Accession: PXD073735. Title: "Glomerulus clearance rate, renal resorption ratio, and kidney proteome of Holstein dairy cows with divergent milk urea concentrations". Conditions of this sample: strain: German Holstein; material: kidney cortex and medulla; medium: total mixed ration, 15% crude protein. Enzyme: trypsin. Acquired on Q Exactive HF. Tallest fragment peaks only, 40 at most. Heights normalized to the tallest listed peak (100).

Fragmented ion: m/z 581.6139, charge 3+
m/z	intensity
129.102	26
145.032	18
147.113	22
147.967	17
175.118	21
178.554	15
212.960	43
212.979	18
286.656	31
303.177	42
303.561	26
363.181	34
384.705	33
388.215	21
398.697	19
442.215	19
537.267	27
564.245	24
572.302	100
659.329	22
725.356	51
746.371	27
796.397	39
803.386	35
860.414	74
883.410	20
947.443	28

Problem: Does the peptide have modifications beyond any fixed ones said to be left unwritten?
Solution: No, none.

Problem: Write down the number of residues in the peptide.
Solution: The peptide has 18 residues.

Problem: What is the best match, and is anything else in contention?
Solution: VQRPEDASGGSSPSGPSK (prob. 0.99)

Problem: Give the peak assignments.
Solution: y6+ at 572.302 | y10+ at 860.414 | b6+ at 725.356 | b7+ at 796.397 | y9+ at 803.386 | b6++ at 363.181 | y6++ at 286.656 | y11+ at 947.443 | y8+ at 746.371 | y1-H2O+ at 129.102 | y1+ at 147.113 | y7+ at 659.329 | y4+ at 388.215 | b8+ at 883.410 | b7++ at 398.697 | b8++ at 442.215

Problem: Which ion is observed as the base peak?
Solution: m/z 572.302 is labelled y6+, which refers to the last 6 residues (PSGPSK), charge 1+.

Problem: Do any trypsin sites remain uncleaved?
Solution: It has none.

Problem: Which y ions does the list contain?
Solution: y1, y4, y6, y7, y8, y9, y10 and y11.